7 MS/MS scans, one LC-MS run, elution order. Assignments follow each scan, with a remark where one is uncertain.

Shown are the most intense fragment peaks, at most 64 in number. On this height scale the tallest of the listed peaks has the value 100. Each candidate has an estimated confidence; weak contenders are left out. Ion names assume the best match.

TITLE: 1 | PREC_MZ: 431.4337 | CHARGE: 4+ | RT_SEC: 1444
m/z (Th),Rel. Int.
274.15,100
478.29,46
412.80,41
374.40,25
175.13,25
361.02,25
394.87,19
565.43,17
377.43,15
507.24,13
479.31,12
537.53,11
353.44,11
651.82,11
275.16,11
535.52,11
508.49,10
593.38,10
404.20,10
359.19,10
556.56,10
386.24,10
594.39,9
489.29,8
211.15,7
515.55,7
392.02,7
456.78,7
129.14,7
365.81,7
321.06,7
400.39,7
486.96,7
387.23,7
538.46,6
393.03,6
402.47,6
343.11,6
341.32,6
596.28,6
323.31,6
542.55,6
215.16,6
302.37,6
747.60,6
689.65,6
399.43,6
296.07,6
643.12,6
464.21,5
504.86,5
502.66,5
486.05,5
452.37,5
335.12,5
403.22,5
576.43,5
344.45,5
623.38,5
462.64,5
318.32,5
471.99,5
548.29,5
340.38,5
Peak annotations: 175.13 (y1 +R); 274.15 (y2 +V); 478.29 (y4 +GF); 593.38 (y5 +D); 565.43 (y10(2+)); 296.07 (b3 +HTG); 507.24 (b5 +PN); 623.38 (b12(2+)); 651.82 (b13(2+) +G); 403.22 (y3-18); 404.20 (y3-17); 479.31 (y4+i)
Proposed sequence: HTGPNSPDTANDGFVR with a calcium ion in place of two protons (+37.947 Da) (unlocalised) [90%]

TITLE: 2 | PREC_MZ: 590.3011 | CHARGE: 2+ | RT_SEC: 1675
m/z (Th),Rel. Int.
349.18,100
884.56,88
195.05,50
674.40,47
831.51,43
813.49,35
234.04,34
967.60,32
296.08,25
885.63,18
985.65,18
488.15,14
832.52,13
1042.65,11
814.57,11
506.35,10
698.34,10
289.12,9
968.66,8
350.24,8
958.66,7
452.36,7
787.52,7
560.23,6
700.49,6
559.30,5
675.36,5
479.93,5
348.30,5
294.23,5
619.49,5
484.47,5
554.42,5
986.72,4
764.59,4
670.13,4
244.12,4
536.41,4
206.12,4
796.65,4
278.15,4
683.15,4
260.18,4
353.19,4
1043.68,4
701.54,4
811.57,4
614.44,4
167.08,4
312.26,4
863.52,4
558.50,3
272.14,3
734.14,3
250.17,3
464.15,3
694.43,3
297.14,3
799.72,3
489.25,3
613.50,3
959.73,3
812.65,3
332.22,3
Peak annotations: 349.18 (y2 +C[Propionamide]R); 464.15 (y3 +D); 674.40 (y5 +PI); 787.52 (y6 +L); 884.56 (y7 +P); 985.65 (y8 +T); 1042.65 (y9 +G); 195.05 (b2 +HG); 296.08 (b3 +T); 506.35 (b5 +PL); 831.51 (b8 +PID); 332.22 (y2-17); 559.30 (y4-18); 560.23 (y4-17); 278.15 (b3-18); 698.34 (b7-18); 813.49 (b8-18); 167.08 (a2); 350.24 (y2+i); 675.36 (y5+i); 814.57 (b8-18+i); 832.52 (b8+i); 885.63 (y7+i); 986.72 (y8+i); 1043.68 (y9+i)
Proposed sequence: HGTPLPIDC[Propionamide]R [75%] or anything else [25%]

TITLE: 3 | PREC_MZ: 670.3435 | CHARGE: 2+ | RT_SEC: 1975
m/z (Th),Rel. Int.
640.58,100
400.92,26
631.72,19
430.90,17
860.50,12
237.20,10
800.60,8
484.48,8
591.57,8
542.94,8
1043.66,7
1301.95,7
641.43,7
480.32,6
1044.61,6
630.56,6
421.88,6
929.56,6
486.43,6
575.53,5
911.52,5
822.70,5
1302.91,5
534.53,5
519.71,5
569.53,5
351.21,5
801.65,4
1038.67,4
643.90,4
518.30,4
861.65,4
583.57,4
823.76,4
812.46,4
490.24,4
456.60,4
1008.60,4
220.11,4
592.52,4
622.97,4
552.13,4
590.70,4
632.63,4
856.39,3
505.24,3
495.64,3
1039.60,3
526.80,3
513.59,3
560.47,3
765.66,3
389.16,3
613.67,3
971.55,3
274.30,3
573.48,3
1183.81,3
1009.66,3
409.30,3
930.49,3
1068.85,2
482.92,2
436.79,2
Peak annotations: 274.30 (y2 +VR); 484.48 (y4 +PI); 765.66 (y7 +LPA); 822.70 (y8 +G); 237.20 (b2 +VH); 351.21 (b3 +N); 518.30 (b4 +E[Cation:Ca]); 856.39 (b8); 971.55 (y9-18); 490.24 (a4); 1038.67 (a10)
Proposed sequence: VHNEGLPAPIVR plus a calcium ion in place of two protons (+37.947 Da), site not determined [40%] or anything else [60%]

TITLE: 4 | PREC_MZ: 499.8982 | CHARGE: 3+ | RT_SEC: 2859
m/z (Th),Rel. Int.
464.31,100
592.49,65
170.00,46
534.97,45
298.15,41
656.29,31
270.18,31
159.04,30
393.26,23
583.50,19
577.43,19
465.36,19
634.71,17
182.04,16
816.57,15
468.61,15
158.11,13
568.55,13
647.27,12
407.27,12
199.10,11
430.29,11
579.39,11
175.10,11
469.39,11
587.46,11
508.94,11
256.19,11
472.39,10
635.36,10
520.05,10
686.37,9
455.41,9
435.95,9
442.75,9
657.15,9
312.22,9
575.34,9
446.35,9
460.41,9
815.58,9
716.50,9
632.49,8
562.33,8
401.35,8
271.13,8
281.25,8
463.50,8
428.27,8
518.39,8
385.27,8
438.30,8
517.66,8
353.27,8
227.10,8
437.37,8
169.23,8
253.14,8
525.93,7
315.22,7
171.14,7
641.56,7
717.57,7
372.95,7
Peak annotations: 175.10 (y1 +R); 393.26 (y3 +AF); 464.31 (y4 +A); 716.50 (y6 +VD[Cation:Ca]); 407.27 (y7(2+) +P); 534.97 (y10(2+) +APS); 592.49 (y11(2+) +D); 656.29 (y12(2+) +K); 315.22 (b2 +WK); 430.29 (b3 +D); 517.66 (b9(2+)); 446.35 (y4-18); 525.93 (y10-18(2+)); 298.15 (b2-17); 508.94 (b9-18(2+)); 158.11 (b2(2+) or y1-17); 159.04 (immonium W); 465.36 (y4+i)
Proposed sequence: WKDAPSPVDAAFR plus a calcium ion in place of two protons (+37.947 Da), site not determined [90%]

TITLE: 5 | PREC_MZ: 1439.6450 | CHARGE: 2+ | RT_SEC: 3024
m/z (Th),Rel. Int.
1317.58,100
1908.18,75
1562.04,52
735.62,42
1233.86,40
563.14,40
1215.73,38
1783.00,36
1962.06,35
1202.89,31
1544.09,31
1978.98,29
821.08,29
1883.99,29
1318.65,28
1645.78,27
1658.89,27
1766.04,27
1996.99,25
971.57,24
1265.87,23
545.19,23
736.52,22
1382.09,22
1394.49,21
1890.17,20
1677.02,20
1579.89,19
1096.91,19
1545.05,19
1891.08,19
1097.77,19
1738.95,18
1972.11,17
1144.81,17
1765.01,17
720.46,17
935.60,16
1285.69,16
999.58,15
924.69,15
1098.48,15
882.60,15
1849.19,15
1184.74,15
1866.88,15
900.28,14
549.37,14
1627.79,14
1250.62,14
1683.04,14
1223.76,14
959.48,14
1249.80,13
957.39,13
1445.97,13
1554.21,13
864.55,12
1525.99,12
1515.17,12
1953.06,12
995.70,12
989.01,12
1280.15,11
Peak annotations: 549.37 (y4); 735.62 (y6 +GD[Methyl]); 882.60 (y7 +F); 995.70 (y8 +L); 1096.91 (y9 +T); 1233.86 (y10 +H); 1562.04 (y13 +KSL); 1908.18 (y16 +GC[Carbamidomethyl]E); 900.28 (b8); 971.57 (b9 +A); 1317.58 (b12 +GC[Carbamidomethyl]E); 1645.78 (b15 +KSL); 1783.00 (b16 +H); 1883.99 (b17 +T); 1996.99 (b18 +L); 864.55 (y7-18); 1962.06 (y17-17); 1627.79 (b15-18); 1765.01 (b16-18); 1766.04 (b16-17); 1866.88 (b17-17); 1978.98 (y17 or b18-18); 736.52 (y6+i); 1318.65 (b12+i)
Proposed sequence: TC[Carbamidomethyl]VADESHAGC[Carbamidomethyl]EKSLHTLFGD[Methyl]ELC[Carbamidomethyl]K [20%] or TC[Carbamidomethyl]VADESHAGC[Carbamidomethyl]EKSLHTLFGDE[Methyl]LC[Carbamidomethyl]K [15%] or anything else [65%]
The doubt is over which residue is modified.

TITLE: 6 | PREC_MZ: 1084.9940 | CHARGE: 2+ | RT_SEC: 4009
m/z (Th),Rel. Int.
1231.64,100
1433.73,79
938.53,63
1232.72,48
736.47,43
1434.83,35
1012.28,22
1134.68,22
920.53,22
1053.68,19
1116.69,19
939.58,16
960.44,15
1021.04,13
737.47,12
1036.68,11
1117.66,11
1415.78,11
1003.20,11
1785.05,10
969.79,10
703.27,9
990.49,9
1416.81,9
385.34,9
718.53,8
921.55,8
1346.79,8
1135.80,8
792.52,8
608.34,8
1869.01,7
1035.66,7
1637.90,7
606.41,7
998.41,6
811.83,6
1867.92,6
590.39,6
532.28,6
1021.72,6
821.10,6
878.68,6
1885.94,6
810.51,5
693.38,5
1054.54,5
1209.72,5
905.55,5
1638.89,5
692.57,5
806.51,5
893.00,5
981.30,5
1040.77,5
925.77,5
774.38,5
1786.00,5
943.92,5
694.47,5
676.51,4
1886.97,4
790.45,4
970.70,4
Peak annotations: 385.34 (y3 +THK); 532.28 (y4 +F); 736.47 (y6 +GF); 938.53 (y8 +SD); 1053.68 (y9 +N[Deamidated]); 1209.72 (y10 +R); 1346.79 (y11 +H); 821.10 (y13(2+) +FF); 878.68 (y14(2+) +D); 676.51 (b6); 960.44 (b8 +FH); 1116.69 (b9 +R); 1231.64 (b10 +N[Deamidated]); 1433.73 (b12 +SD); 1637.90 (b14 +GF); 1785.05 (b15 +F); 893.00 (b15(2+)); 1885.94 (b16 +T); 1012.28 (b17(2+) +H); 718.53 (y6-18); 920.53 (y8-18); 1035.66 (y9-18); 990.49 (y16-18(2+)); 806.51 (b7-17); 1415.78 (b12-18); 1003.20 (b17-18(2+)); 737.47 (y6+i); 939.58 (y8+i); 1054.54 (y9+i); 1117.66 (b9+i); 1232.72 (b10+i); 1416.81 (b12-18+i); 1434.83 (b12+i); 1638.89 (b14+i); 1786.00 (b15+i); 1886.97 (b16+i)
Proposed sequence: GNLEDFFHRN[Deamidated]SDGFFTHK [99%]
Cleavages seen: 12 of 17
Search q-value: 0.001

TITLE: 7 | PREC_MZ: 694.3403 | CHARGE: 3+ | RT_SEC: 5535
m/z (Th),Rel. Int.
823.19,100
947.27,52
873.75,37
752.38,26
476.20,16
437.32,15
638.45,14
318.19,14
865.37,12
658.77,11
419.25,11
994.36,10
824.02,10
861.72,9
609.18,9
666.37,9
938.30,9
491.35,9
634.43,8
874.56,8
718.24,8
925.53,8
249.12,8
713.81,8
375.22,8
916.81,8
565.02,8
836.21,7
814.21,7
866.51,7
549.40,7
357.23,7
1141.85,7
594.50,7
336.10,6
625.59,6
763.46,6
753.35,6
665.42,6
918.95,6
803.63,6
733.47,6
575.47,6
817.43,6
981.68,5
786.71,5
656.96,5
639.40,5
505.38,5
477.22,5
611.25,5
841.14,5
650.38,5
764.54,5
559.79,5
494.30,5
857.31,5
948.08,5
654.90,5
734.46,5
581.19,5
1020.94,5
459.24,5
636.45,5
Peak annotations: nothing assigned
Proposed sequence: no peptide assigned

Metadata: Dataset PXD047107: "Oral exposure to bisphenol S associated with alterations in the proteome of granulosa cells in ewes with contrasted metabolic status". The analysed material came from Ovis aries. The sample: strain: Ile-de-France; material: granulosa cells from preovulatory follicles; fraction: gel band 2. Protease used: trypsin. The instrument in this experiment was LTQ Orbitrap Velos. Fragments were measured at unit resolution, so match them within 0.5 m/z.